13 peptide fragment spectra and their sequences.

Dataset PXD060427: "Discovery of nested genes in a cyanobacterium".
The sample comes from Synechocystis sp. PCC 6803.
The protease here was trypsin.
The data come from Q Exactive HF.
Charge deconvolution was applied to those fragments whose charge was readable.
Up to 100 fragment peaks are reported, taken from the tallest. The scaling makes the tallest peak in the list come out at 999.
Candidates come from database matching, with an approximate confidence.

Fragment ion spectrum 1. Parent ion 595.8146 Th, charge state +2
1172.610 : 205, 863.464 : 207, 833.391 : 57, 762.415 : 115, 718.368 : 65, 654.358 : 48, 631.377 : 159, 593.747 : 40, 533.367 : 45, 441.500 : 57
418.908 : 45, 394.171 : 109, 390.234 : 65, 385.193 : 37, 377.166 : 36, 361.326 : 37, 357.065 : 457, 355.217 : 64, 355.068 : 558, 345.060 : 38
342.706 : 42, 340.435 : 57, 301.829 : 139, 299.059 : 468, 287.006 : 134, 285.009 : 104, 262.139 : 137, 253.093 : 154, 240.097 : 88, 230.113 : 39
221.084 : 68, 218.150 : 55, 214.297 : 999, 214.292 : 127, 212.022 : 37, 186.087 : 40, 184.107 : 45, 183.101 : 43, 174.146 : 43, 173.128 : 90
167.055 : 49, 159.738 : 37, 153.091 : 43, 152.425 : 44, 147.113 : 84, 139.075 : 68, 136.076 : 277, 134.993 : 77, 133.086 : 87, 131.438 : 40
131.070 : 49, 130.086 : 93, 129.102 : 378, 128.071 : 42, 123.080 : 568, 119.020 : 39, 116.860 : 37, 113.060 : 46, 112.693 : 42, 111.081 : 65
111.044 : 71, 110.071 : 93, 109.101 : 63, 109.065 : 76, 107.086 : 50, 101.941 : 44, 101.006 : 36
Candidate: QGAATMLQTAAK - good, 90%
Elemental formula: C49H87N15O17S
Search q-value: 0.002
Fragment matches: 129.102 [y1-H2O], 130.086 [y1-NH3], 147.113 [y1], 186.087 [b2], 218.150 [y2], 240.097 [b3-NH3], 390.234 [y4], 631.377 [y6], 762.415 [y7], 863.464 [y8]

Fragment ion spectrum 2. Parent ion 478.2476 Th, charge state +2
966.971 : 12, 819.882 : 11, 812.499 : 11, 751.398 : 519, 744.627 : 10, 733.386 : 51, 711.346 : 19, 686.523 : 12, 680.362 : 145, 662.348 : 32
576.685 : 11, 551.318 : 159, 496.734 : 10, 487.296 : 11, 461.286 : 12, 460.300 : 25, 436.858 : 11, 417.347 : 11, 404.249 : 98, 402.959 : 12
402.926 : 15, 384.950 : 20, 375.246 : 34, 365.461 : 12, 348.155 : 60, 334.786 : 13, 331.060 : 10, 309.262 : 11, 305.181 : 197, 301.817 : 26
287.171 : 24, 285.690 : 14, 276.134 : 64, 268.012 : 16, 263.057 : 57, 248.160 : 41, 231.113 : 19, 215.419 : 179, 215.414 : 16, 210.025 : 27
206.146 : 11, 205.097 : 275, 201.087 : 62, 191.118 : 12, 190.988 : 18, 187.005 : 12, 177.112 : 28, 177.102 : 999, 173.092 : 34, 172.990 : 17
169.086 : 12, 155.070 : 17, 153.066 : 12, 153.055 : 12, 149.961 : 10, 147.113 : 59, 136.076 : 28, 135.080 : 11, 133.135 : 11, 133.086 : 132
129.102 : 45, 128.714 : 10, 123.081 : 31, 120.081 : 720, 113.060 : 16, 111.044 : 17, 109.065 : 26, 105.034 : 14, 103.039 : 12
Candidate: GFAEFVGTK - firm, 99%
Elemental formula: C45H66N10O13
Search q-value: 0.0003
Fragment matches: 120.081 [F immonium], 129.102 [y1-H2O], 147.113 [y1], 173.092 [int(AE-CO)], 177.102 [a2], 201.087 [int(AE)], 205.097 [b2], 248.160 [y2], 276.134 [b3], 287.171 [y3-H2O], 305.181 [y3], 348.155 [int(FAE)], 404.249 [y4], 551.318 [y5], 662.348 [y6-H2O], 680.362 [y6], 733.386 [y7-H2O], 751.398 [y7]

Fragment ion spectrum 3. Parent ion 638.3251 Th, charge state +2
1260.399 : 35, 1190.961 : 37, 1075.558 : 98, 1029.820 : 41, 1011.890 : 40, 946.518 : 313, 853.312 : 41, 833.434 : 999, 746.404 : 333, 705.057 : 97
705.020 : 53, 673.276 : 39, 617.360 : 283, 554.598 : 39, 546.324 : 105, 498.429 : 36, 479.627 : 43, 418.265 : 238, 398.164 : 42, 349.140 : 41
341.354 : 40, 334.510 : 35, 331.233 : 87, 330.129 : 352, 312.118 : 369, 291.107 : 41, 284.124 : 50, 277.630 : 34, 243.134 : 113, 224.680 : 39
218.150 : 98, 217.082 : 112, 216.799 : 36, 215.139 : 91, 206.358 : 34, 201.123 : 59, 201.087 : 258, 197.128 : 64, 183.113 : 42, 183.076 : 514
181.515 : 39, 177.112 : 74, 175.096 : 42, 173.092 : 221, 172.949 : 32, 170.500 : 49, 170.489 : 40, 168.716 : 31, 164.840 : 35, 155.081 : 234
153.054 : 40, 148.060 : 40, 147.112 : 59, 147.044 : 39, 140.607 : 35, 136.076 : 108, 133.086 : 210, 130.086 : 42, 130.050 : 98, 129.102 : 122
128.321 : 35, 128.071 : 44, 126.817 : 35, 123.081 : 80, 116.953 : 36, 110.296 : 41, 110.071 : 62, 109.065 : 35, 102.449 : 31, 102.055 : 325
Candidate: EAELSEAQSLAK - firm, 99%
Elemental formula: C53H90N14O22
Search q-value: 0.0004
Fragment matches: 102.055 [a1], 129.102 [y1-H2O], 130.086 [y1-NH3], 147.112 [y1], 173.092 [a2], 183.076 [b2-H2O], 201.087 [b2], 201.123 [y2-NH3], 215.139 [int(EL-CO)], 217.082 [int(SE)], 218.150 [y2], 243.134 [int(EL)], 312.118 [b3-H2O], 330.129 [b3], 331.233 [y3], 418.265 [y4], 546.324 [y5], 617.360 [y6], 746.404 [y7], 833.434 [y8], 946.518 [y9], 1075.558 [y10]

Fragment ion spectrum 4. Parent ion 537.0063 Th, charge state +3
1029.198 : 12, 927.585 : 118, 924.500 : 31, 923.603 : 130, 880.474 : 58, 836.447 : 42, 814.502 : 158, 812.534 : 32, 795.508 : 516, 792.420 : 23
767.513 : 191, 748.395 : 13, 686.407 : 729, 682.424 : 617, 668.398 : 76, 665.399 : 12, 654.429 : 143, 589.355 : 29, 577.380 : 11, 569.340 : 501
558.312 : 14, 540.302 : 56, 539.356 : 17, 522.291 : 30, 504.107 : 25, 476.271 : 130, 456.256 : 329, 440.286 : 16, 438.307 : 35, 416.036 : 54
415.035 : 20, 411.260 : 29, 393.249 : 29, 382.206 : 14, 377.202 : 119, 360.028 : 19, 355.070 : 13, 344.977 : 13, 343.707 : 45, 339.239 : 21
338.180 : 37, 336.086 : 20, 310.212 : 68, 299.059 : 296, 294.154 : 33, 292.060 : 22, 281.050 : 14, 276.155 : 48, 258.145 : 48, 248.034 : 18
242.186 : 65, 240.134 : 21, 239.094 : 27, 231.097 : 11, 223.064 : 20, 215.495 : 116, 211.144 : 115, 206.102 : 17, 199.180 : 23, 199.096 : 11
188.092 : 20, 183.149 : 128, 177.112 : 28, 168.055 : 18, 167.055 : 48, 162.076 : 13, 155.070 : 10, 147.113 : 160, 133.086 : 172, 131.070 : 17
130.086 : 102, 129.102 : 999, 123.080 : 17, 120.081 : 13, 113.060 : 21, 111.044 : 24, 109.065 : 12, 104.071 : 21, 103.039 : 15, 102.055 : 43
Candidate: RLADLIIKPIVTEK - firm, 99%
Elemental formula: C74H133N19O20
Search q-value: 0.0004
Fragment matches: 102.055 [E immonium], 129.102 [y1-H2O], 130.086 [y1-NH3], 147.113 [y1], 183.149 [int(PI-CO)], 211.144 [int(PI)], 231.097 [int(TE)], 242.186 [int(IK)], 258.145 [y2-H2O], 276.155 [y2], 310.212 [int(PIV)], 339.239 [int(IKP)], 343.707 [y6 2+], 377.202 [y3], 411.260 [int(PIVT)], 438.307 [int(KPIV)], 456.256 [b4], 476.271 [y4], 540.302 [int(PIVTE)], 569.340 [b5], 577.380 [y10 2+], 589.355 [y5], 654.429 [a6], 665.399 [b6-NH3], 668.398 [y6-H2O], 682.424 [b6], 686.407 [y6], 767.513 [a7], 795.508 [b7], 814.502 [y7], 923.603 [b8], 927.585 [y8]

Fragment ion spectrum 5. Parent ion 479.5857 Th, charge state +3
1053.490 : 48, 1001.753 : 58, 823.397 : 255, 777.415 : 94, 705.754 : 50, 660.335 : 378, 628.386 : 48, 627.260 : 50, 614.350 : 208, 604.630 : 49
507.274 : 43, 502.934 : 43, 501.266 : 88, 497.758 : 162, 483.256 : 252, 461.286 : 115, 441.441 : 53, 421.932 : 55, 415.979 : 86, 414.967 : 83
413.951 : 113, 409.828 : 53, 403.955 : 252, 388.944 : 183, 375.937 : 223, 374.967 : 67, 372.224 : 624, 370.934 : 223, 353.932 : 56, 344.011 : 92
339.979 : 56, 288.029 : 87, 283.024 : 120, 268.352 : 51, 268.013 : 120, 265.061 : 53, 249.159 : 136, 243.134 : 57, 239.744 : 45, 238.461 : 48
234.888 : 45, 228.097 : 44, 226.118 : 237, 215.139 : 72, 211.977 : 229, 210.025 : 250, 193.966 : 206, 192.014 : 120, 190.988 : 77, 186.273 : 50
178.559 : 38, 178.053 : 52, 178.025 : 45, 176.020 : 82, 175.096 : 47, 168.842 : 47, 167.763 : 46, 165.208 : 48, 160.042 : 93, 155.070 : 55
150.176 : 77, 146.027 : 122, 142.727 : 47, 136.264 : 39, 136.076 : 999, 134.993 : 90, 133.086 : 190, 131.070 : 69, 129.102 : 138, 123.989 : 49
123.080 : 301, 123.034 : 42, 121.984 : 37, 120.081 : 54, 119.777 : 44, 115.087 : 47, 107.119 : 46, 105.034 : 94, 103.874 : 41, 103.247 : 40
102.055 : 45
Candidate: KPDFTAYIEPQK - good, 90%
Elemental formula: C67H101N15O20
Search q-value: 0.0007
Fragment matches: 102.055 [E immonium], 120.081 [F immonium], 129.102 [y1-H2O], 136.076 [Y immonium], 372.224 [y3], 483.256 [y4-H2O], 501.266 [y4], 614.350 [y5], 660.335 [b6], 777.415 [y6], 823.397 [b7]

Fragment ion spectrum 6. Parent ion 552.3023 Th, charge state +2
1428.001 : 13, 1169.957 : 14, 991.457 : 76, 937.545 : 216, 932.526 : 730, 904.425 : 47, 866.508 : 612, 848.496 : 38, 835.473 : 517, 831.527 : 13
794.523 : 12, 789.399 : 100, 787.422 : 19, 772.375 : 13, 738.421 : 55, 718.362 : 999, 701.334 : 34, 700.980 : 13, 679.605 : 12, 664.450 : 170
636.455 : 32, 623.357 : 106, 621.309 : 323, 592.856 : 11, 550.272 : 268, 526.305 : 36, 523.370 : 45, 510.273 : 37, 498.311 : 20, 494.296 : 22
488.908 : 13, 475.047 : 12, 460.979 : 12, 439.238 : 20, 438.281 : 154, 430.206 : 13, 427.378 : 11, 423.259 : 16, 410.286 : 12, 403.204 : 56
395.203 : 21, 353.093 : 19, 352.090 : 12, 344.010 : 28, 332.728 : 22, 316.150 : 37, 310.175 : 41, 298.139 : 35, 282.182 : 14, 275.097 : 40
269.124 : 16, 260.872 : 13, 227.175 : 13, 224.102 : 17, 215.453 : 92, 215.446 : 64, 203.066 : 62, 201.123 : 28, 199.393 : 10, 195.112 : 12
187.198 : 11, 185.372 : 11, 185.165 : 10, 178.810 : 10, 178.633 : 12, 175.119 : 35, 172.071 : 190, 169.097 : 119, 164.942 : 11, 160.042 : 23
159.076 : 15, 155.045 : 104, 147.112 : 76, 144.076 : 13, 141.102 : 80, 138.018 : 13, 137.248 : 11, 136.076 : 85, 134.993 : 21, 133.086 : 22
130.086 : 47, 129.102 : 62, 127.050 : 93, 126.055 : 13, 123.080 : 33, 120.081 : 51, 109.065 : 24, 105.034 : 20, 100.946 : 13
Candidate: GNPPMLALYK - firm, 99%
Elemental formula: C51H82N12O13S
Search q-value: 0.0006
Fragment matches: 129.102 [y1-H2O], 130.086 [y1-NH3], 136.076 [Y immonium], 144.076 [a2], 147.112 [y1], 155.045 [b2-NH3], 172.071 [b2], 269.124 [b3], 310.175 [y2], 423.259 [y3], 439.238 [int(PPML)], 494.296 [y4], 510.273 [int(PPMLA)], 526.305 [int(PMLAL)], 623.357 [int(PPMLAL)], 738.421 [y6], 835.473 [y7], 932.526 [y8]

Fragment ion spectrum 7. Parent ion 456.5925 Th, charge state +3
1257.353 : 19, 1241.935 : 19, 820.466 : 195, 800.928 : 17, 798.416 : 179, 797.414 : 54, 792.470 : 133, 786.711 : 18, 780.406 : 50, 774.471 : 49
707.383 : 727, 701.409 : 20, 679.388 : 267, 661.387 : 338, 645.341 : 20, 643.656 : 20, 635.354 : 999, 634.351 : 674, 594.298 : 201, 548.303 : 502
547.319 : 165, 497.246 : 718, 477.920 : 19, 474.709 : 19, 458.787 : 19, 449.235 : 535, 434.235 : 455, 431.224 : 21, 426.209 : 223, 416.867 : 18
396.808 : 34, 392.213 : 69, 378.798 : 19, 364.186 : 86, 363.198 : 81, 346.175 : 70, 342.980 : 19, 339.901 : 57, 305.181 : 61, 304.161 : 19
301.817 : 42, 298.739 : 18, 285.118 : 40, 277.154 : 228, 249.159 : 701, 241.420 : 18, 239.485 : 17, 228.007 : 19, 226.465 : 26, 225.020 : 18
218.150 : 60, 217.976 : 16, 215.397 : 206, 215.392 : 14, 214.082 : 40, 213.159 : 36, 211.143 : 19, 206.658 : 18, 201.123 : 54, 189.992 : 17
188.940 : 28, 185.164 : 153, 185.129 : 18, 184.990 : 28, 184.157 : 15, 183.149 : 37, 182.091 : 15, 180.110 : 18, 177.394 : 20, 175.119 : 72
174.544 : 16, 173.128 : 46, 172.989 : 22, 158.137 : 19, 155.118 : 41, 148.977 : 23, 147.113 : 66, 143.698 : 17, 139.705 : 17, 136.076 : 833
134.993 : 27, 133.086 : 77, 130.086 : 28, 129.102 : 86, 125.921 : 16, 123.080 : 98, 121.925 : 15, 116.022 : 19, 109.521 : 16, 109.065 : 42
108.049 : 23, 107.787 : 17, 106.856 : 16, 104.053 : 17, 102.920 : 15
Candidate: RPGDAPILVGSSAK - firm, 99%
Elemental formula: C59H102N18O19
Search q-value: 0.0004
Fragment matches: 129.102 [y1-H2O], 130.086 [y1-NH3], 147.113 [y1], 201.123 [y2-NH3], 218.150 [y2], 305.181 [y3], 392.213 [y4], 426.209 [b4], 431.224 [y5-H2O], 449.235 [y5], 497.246 [b5], 548.303 [y6], 594.298 [b6], 661.387 [y7], 679.388 [a7], 707.383 [b7], 774.471 [y8], 792.470 [a8], 820.466 [b8]

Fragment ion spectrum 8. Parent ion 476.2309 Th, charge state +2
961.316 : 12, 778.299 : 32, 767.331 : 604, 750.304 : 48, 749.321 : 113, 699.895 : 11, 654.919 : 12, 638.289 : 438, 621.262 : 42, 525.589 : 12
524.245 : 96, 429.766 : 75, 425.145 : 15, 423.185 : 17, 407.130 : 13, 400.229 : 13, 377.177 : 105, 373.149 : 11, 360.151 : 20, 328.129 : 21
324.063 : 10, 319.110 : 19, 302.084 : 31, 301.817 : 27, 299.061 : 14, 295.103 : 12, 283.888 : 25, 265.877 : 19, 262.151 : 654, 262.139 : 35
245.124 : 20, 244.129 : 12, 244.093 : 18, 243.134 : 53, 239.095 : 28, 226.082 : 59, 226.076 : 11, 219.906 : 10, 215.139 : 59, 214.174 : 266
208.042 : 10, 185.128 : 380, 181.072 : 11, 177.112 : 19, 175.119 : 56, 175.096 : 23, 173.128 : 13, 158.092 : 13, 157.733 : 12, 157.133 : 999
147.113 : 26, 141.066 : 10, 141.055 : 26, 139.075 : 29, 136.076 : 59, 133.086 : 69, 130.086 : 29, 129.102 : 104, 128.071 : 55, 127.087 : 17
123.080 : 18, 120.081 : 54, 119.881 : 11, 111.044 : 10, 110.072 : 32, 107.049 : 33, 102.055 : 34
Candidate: ALENFDSR - firm, 99%
Elemental formula: C40H62N12O15
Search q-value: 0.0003
Fragment matches: 102.055 [E immonium], 120.081 [F immonium], 157.133 [a2], 158.092 [y1-NH3], 175.119 [y1], 185.128 [b2], 215.139 [int(LE-CO)], 226.082 [int(EN-H2O)], 243.134 [int(LE)], 244.093 [int(EN)], 245.124 [y2-NH3], 262.151 [y2], 360.151 [y3-NH3], 377.177 [y3], 524.245 [y4], 621.262 [y5-NH3], 638.289 [y5], 749.321 [y6-H2O], 750.304 [y6-NH3], 767.331 [y6]

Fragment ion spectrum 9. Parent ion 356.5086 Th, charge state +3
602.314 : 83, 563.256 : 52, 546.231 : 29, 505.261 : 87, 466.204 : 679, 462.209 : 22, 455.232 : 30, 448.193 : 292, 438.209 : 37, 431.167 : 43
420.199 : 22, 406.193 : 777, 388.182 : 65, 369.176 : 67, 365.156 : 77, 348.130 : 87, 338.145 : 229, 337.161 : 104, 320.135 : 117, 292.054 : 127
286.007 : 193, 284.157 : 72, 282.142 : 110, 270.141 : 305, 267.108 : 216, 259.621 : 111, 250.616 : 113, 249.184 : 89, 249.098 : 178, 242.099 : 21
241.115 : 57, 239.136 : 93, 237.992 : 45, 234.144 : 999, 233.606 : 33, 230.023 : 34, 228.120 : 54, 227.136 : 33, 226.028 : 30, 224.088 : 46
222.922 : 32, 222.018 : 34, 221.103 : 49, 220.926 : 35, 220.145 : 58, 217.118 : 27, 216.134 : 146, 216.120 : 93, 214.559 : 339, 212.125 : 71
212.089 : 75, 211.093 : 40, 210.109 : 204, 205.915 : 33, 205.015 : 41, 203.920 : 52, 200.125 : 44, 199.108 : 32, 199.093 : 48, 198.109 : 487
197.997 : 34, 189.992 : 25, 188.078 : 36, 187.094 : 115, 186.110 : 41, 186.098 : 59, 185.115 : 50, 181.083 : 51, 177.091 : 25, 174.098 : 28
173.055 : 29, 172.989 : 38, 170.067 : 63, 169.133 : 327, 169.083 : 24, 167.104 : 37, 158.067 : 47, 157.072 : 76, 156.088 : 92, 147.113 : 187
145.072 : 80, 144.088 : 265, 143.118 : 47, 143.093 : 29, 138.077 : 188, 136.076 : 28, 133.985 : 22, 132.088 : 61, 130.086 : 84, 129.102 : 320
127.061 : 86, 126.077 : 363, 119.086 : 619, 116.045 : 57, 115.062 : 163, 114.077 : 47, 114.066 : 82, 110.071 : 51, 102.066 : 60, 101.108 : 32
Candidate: EHAQPVGDSK - firm, 99%
Elemental formula: C44H70N14O17
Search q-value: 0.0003
Fragment matches: 101.108 [K immonium], 110.071 [H immonium], 129.102 [y1-H2O], 130.086 [y1-NH3], 147.113 [y1], 216.134 [y2-H2O], 217.118 [y2-NH3], 233.606 [b4 2+], 234.144 [y2], 249.098 [b2-H2O], 267.108 [b2], 320.135 [b3-H2O], 337.161 [int(HAQ)], 338.145 [b3], 369.176 [int(PVGD)], 388.182 [y4-H2O], 406.193 [y4], 438.209 [a4], 448.193 [b4-H2O], 466.204 [b4], 505.261 [y5], 546.231 [b5-NH3], 563.256 [b5], 602.314 [y6]

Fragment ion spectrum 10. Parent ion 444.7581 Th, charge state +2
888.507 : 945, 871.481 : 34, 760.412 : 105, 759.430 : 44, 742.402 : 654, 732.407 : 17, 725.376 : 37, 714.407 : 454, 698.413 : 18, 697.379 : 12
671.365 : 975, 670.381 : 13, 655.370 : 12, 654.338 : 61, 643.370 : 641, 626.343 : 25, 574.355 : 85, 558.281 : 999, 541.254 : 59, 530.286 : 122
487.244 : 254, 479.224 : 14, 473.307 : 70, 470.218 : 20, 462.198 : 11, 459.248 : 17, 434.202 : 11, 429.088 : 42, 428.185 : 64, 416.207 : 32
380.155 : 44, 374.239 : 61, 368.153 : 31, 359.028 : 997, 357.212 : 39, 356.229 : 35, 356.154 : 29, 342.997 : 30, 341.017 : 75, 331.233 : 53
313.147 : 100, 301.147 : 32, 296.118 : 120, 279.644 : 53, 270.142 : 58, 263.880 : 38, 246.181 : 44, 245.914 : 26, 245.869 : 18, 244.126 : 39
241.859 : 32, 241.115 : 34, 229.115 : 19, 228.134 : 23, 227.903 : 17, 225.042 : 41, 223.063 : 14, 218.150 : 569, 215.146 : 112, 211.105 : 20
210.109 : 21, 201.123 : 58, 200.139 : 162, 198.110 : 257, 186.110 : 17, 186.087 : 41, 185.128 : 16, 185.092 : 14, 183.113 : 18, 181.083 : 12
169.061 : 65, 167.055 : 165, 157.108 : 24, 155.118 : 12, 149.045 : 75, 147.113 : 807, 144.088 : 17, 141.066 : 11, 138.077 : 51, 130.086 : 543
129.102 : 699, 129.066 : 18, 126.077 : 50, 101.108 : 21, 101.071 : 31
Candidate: RMQAAIAK - firm, 99%
Elemental formula: C37H69N13O10S
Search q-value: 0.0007
Fragment matches: 101.071 [Q immonium], 101.108 [K immonium], 129.102 [y1-H2O], 130.086 [y1-NH3], 147.113 [y1], 185.128 [int(AI)], 200.139 [y2-H2O], 201.123 [y2-NH3], 218.150 [y2], 244.126 [b4 2+], 279.644 [b5 2+], 331.233 [y3], 416.207 [b3], 459.248 [a4], 470.218 [b4-NH3], 473.307 [y5], 487.244 [b4], 530.286 [a5], 541.254 [b5-NH3], 558.281 [b5], 643.370 [a6], 654.338 [b6-NH3], 671.365 [b6], 714.407 [a7], 725.376 [b7-NH3], 732.407 [y7], 742.402 [b7], 888.507 [precursor]

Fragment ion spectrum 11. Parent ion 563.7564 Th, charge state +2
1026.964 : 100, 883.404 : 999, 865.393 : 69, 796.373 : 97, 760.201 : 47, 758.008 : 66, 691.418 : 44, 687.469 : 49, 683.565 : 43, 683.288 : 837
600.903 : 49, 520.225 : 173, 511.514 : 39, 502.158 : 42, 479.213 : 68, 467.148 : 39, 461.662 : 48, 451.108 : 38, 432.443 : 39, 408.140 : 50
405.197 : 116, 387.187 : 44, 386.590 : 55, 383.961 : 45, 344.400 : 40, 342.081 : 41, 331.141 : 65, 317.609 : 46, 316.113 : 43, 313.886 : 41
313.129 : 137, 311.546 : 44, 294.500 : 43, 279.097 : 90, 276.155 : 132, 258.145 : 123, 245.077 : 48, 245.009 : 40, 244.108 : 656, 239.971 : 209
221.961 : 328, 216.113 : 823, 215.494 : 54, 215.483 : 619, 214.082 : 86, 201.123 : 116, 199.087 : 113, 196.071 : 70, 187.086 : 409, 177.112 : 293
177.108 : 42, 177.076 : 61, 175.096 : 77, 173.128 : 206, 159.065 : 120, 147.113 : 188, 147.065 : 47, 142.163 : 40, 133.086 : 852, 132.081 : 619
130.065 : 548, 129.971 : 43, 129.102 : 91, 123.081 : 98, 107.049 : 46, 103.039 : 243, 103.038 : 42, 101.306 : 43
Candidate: GWSIYDEEK - firm, 99%
Elemental formula: C51H71N11O18
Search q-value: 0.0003
Fragment matches: 129.102 [y1-H2O], 147.113 [y1], 216.113 [a2], 244.108 [b2], 258.145 [y2-H2O], 276.155 [y2], 313.129 [b3-H2O], 331.141 [b3], 387.187 [y3-H2O], 405.197 [y3], 408.140 [int(YDE)], 479.213 [int(SIYD)], 520.225 [y4], 683.288 [y5], 796.373 [y6], 865.393 [y7-H2O], 883.404 [y7]

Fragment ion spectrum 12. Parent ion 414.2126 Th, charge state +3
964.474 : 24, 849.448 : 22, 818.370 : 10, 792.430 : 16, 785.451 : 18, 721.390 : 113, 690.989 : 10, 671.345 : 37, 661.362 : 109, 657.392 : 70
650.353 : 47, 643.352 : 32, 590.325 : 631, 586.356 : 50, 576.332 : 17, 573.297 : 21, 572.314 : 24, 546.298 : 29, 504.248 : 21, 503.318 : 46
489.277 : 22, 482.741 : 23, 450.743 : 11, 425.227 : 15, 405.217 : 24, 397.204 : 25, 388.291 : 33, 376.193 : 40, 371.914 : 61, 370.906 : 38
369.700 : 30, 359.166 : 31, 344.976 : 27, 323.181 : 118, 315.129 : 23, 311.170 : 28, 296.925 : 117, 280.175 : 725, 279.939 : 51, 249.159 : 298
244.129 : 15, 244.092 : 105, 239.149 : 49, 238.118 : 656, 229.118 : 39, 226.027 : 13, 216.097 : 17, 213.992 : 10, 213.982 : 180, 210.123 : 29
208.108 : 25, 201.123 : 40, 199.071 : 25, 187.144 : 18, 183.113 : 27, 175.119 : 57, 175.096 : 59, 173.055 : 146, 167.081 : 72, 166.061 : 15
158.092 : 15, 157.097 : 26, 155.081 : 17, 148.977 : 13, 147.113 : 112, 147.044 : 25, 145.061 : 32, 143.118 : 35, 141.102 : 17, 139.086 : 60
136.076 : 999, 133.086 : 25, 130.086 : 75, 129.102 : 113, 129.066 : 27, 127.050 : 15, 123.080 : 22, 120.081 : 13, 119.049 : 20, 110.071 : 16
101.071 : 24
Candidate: YLDGAAM[+15.9949]DKLK - firm, 99%
Elemental formula: C54H89N13O18S
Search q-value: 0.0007
Fragment matches: 129.102 [y1-H2O], 130.086 [y1-NH3], 136.076 [Y immonium], 147.113 [y1], 244.092 [int(DGA)], 249.159 [a2], 315.129 [int(DGAA)], 388.291 [y3], 425.227 [y8 2+], 450.743 [y9-CH4SO 2+], 482.741 [y9 2+], 503.318 [y4], 504.248 [int(M[+15.9949]DKL)], 586.356 [y5-CH4SO], 650.353 [y5], 657.392 [y6-CH4SO], 721.390 [y6], 785.451 [y8-CH4SO], 792.430 [y7], 849.448 [y8], 964.474 [y9]

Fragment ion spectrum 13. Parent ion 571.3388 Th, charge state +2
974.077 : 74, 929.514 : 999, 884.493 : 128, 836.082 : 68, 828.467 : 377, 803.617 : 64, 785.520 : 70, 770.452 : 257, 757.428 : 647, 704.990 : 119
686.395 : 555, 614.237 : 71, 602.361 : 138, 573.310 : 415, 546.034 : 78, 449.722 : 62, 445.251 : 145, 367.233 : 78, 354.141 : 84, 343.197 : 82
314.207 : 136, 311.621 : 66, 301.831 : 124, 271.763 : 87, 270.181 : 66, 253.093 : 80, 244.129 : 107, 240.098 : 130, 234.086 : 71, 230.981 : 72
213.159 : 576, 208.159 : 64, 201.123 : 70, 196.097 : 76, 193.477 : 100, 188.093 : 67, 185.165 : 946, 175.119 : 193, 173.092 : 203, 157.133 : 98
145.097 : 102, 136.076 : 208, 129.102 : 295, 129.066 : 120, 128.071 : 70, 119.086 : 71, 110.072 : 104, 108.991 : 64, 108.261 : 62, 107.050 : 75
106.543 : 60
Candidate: IVTAALQAQAR - firm, 99%
Elemental formula: C49H88N16O15
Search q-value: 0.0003
Fragment matches: 145.097 [int(TA-CO)], 173.092 [int(TA)], 175.119 [y1], 185.165 [a2], 201.123 [int(VT)], 213.159 [b2], 244.129 [int(TAA)], 314.207 [b3], 343.197 [int(VTAA)], 367.233 [b4-H2O], 445.251 [y4], 573.310 [y5], 686.395 [y6], 757.428 [y7], 828.467 [y8], 929.514 [y9]